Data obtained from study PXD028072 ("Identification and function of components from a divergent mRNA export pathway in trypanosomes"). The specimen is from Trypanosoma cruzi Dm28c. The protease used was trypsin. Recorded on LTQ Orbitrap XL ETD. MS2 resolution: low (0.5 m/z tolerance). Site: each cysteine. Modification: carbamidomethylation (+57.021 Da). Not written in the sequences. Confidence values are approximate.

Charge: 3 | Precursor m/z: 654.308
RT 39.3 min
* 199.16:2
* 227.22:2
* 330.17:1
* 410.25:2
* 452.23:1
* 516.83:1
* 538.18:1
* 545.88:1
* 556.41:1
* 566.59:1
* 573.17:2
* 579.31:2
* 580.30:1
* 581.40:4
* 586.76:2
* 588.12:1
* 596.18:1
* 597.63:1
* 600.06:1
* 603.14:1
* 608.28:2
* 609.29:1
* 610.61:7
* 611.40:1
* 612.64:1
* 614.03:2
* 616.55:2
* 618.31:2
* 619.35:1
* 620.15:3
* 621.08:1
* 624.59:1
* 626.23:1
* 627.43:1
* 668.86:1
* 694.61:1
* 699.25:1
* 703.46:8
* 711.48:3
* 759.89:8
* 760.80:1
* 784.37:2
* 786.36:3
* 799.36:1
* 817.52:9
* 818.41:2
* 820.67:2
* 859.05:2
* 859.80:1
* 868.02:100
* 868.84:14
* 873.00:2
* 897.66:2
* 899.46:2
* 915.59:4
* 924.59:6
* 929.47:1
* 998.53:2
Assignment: IITDIEDEENREAEER
Posterior probability: 99%
Modifications: none; Formula: C79H129N23O35; Explained intensity: 61%; Cleavages seen: 6 of 15; Taxon: Trypanosoma cruzi; Residues the ladder does not order: E6-D7, E8-R16
Annotated peaks:
m/z 199.16: a2
m/z 227.22: b2
m/z 581.40: y9++
m/z 703.46: y11++
m/z 759.89: y12++
m/z 817.52: y13++
m/z 859.05: y14-H2O++
m/z 868.02: y14++
m/z 915.59: y15-H2O++
m/z 924.59: y15++